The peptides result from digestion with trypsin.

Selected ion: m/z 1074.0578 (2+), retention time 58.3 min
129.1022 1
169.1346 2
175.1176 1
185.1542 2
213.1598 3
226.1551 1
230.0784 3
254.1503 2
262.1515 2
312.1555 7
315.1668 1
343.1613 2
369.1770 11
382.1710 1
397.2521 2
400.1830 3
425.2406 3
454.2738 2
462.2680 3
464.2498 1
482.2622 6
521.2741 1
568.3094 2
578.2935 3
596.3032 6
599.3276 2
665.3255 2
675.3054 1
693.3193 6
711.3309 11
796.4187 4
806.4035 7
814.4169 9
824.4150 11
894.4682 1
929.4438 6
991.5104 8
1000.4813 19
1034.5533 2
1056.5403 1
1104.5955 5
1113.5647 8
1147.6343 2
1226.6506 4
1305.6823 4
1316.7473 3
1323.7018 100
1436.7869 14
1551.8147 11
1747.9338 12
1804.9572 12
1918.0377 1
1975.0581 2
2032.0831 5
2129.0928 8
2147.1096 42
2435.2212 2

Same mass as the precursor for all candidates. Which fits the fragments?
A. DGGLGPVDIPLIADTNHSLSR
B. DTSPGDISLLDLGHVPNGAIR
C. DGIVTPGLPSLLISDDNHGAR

Choice A, DGGLGPVDIPLIADTNHSLSR. Matched b and y ions per candidate: 25 for A, 2 for B and 3 for C.

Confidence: very high
Peak identities: 175.12 [y1], 230.08 [b3], 254.15 [int. GPV], 262.15 [y2], 312.16 [int. PVD], 315.17 [a4], 343.16 [b4], 369.18 [int. GPVD], 382.17 [b5-H2O], 400.18 [b5], 425.24 [int. PVDI], 462.27 [y4], 568.31 [a7], 578.29 [b7-H2O], 596.30 [b7], 599.33 [y5], 693.32 [b8-H2O], 711.33 [b8], 796.42 [a9], 806.40 [b9-H2O], 814.42 [y7], 824.42 [b9], 894.47 [y17-NH3++], 929.44 [y8], 1000.48 [y9], 1034.55 [b11], 1113.56 [y10], 1147.63 [b12], 1226.65 [y11], 1305.68 [y12-H2O], 1323.70 [y12], 1436.79 [y13], 1551.81 [y14], 1747.93 [y16], 1804.96 [y17], 1918.04 [y18], 1975.06 [y19], 2032.08 [y20], 2147.11 [prec]